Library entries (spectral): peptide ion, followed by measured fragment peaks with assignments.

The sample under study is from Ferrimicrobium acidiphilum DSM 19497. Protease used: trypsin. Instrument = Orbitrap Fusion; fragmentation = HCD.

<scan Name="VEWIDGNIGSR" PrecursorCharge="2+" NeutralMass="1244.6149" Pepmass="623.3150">
<x>113.06 116.47 119.42 130.06 134.51 154.04 159.09 166.64 173.39 184.16 201.12 207.29 224.93 229.12 255.15 272.18 286.41 300.17 301.17 316.13 319.17 370.17 415.20 500.75 509.26 546.30 603.32 604.34 718.35 773.38 831.43 843.46 1017.51 1146.56 1252.28</x>
<h>2.4 2.4 2.7 3.9 2.5 3.5 41.9 3.2 25.2 3.4 21.9 3.0 3.8 21.3 3.5 18.4 3.9 5.6 3.1 4.7 8.4 4.3 16.8 19.3 3.8 4.5 40.5 4.4 100.0 6.3 66.0 4.7 63.8 4.8 4.5</h>
<assignment>"" "" "" "" "" "" "imm W" "" "" "" "a2" "" "" "b2" "" "internal-WI-CO" "" "internal-WI" "" "internal-EW" "y3" "" "b3" "y9-NH3++" "y9++" "y5" "y6" "" "y7" "" "y8" "" "y9" "y10" ""</assignment>
</scan>
Est. probability: 99%

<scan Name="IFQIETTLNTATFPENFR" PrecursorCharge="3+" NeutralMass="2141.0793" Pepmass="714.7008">
<x>173.38 198.09 214.15 216.10 221.13 233.16 261.16 276.13 331.67 389.22 405.20 409.21 436.23 502.30 519.27 531.28 565.27 566.29 572.31 581.31 584.30 589.78 607.83 631.35 645.30 646.32 649.34 662.33 668.36 696.85 732.39 747.37 755.40 797.42 800.42 809.40 812.39 815.43 833.44 866.43 868.44 883.46 884.45 901.46 910.44 923.46 923.96 928.51 932.46 946.52 947.51 963.47 981.48 1060.56 1064.52 1082.53 1143.61 1161.59 1178.56 1196.57 1291.64 1297.68 1298.67 1315.69</x>
<h>2.5 3.9 2.7 2.5 2.9 16.2 11.9 6.1 18.8 22.4 5.8 2.0 4.2 5.3 2.1 2.1 5.5 2.0 6.2 6.8 2.5 3.2 3.8 6.8 3.8 2.0 2.1 100.0 2.8 2.0 3.2 3.3 2.6 5.8 2.1 37.0 2.5 8.8 4.7 2.6 3.1 2.4 2.4 2.4 82.2 3.0 3.8 7.6 2.8 6.0 2.3 5.0 21.9 5.0 5.2 8.0 3.4 3.2 11.4 9.7 3.0 2.3 2.8 3.5</h>
<assignment>"" "internal-NT-H2O" "" "internal-NT" "" "a2" "b2" "internal-FQ" "y5++" "b3" "y6++" "" "y3" "b4" "" "" "y4" "" "" "" "" "y10-H2O++" "" "b5" "y5-NH3" "y11-H2O++" "" "y5" "" "y12-H2O++" "b6" "y13-H2O++" "" "" "" "y6" "y14-NH3++" "b7-H2O" "b7" "" "y15-H2O++" "" "" "" "y7" "" "" "b8-H2O" "y16-H2O++" "b8" "" "y8-H2O" "y8" "b9" "y9-H2O" "y9" "b10-H2O" "" "y10-H2O" "y10" "y11-H2O" "" "" "b12-H2O"</assignment>
</scan>
Est. probability: 99%

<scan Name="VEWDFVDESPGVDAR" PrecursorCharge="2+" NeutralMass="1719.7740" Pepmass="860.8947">
<x>155.27 159.09 159.83 164.93 167.88 171.13 173.38 198.86 201.12 211.97 222.48 229.12 246.16 247.14 299.93 302.11 361.18 362.17 413.15 431.15 449.18 491.21 530.23 560.22 590.29 614.33 649.30 659.29 663.27 677.30 701.36 746.84 747.35 776.36 830.40 834.35 851.89 891.38 921.37 945.43 1044.50 1107.44 1191.57 1306.59 1492.68</x>
<h>2.5 18.9 2.4 2.7 2.4 2.7 3.9 3.6 8.7 3.2 2.6 17.1 13.4 3.9 3.1 10.6 9.9 4.4 3.9 4.3 12.1 3.7 14.2 4.6 3.4 47.4 9.9 3.9 3.9 17.5 41.9 5.4 7.5 7.7 22.8 5.3 4.3 5.0 4.3 100.0 65.4 4.5 41.2 38.0 17.1</h>
<assignment>"" "imm W" "" "" "" "" "" "" "a2" "" "" "b2" "y2" "internal-FV" "" "internal-WD" "y3" "internal-DFV" "" "" "internal-WDF" "internal-FVDE" "b4" "" "" "y6" "a5" "b5-H2O" "" "b5" "y7" "y13++" "" "b6" "y8" "" "parent-H2O++" "b7" "" "y9" "y10" "" "y11" "y12" "y13"</assignment>
</scan>
Est. probability: 99%

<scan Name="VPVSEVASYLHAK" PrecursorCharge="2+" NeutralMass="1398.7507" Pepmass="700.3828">
<x>169.13 169.15 171.15 173.39 173.41 186.47 197.13 228.30 296.20 337.79 355.21 383.23 413.20 452.28 474.76 494.26 512.27 591.81 601.34 641.84 650.85 682.38 691.38 703.33 718.38 734.41 738.39 789.42 805.44 876.47 888.49 948.52 980.54 1017.54 1104.56 1201.65 1203.63 1298.00 1300.70</x>
<h>18.6 4.2 4.7 37.6 22.6 4.3 30.2 4.5 12.4 5.0 10.4 7.9 7.5 4.9 19.0 7.7 16.0 7.2 8.5 7.3 100.0 6.0 14.6 6.1 16.9 9.3 15.0 28.4 14.3 14.8 23.0 65.4 8.0 13.2 67.8 8.7 28.9 5.3 6.0</h>
<assignment>"a2" "" "" "" "" "" "b2" "" "b3" "" "y3" "b4" "internal-PVSE" "" "" "b5-H2O" "b5" "b11++" "" "y12-H2O++" "y12++" "b7" "parent-H2O++" "" "y6" "" "" "y7" "" "" "y8" "" "" "y9" "y10" "" "y11" "" ""</assignment>
</scan>
Est. probability: 99%